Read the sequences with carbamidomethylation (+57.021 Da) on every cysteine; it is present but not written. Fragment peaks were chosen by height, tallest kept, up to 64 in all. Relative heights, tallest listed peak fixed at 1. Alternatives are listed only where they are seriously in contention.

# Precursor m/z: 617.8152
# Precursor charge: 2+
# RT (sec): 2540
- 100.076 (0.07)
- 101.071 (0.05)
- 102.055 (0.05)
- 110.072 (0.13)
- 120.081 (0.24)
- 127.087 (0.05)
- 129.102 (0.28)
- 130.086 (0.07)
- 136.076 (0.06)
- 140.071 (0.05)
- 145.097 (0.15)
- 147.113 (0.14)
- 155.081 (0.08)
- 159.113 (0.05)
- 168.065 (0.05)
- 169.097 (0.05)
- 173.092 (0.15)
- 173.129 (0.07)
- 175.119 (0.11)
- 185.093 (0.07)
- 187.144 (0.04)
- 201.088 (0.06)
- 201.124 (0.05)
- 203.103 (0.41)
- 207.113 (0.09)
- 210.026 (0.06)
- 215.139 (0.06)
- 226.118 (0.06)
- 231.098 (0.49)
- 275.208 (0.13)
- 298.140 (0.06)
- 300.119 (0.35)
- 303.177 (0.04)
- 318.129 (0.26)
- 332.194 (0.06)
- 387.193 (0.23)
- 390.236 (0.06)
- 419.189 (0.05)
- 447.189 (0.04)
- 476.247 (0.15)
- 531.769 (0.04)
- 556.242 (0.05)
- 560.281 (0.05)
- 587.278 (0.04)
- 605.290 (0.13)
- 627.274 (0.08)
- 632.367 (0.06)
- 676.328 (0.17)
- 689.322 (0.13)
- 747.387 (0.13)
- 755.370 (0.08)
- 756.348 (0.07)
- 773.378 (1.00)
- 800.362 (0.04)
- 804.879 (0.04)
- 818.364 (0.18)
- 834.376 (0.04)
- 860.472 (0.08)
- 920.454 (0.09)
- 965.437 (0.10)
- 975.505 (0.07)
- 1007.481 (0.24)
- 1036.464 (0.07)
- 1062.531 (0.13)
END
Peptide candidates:
1. ATSDLDEIDKK	90%
Molecular formula: C51H87N13O22 | Error: +5.7 ppm | Matched intensity: 21% | Bonds covered: 8 of 10 | Protein match: EF-hand domain-containing protein (DPMN_012851, A0A9D4N384) | Residues: 154-164 | Precursor neutral mass: 1233.616 Da | Residues the ladder does not order: A1-T2, E7-I8
Peak labels:
immonium E	102.055
y1-H2O+	129.102
y1-NH3+	130.086
a2+	145.097
y1+	147.113
b2-H2O+	155.081
b2+	173.092
y2+	275.208
y3+	390.236
y9++	531.769
y5+	632.367
y6+	747.387
y7+	860.472
y8+	975.505
y9+	1062.531
Further peaks fit a co-eluting peptide: EAAFEEEQQR, charge 2, m/z 618.78; its peaks: y1+ 175.119, b2+ 201.088, y2+ 303.177, b4+ 419.189, y4+ 560.281, y5+ 689.322, y6+ 818.364, y7+ 965.437, y8+ 1036.464

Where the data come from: The sample material stems from Dreissena rostriformis bugensis. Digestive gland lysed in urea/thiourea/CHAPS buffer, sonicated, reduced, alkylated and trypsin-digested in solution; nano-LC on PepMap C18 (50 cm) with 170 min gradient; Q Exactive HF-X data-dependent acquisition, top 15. Conditions of this sample: material: digestive gland. The proteins were cleaved with trypsin. Acquisition was done on Q Exactive HF-X.